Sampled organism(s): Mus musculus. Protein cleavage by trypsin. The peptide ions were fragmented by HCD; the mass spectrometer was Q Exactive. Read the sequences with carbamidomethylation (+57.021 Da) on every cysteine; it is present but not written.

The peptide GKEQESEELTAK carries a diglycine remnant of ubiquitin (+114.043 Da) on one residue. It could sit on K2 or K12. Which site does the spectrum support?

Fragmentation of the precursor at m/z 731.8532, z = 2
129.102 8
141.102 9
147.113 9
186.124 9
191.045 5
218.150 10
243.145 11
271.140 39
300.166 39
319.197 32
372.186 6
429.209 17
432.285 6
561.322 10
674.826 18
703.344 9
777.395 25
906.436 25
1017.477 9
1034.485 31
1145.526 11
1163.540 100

The modification is placed on K2, which gives GK(gg)EQESEELTAK. Putting the modification on K2 matches b2+ at 300.166, y3+ at 319.197 and y10+ at 1163.540; putting it on K12 does not.

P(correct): 0.99
Peak labels: 129.102: y1-H2O+, 147.113: y1+, 218.150: y2+, 300.166: b2+, 319.197: y3+, 372.186: internal K(gg)E, 429.209: b3+, 432.285: y4+, 561.322: y5+, 703.344: y11++, 777.395: y7+, 906.436: y8+, 1017.477: y9-NH3+, 1034.485: y9+, 1145.526: y10-H2O+, 1163.540: y10+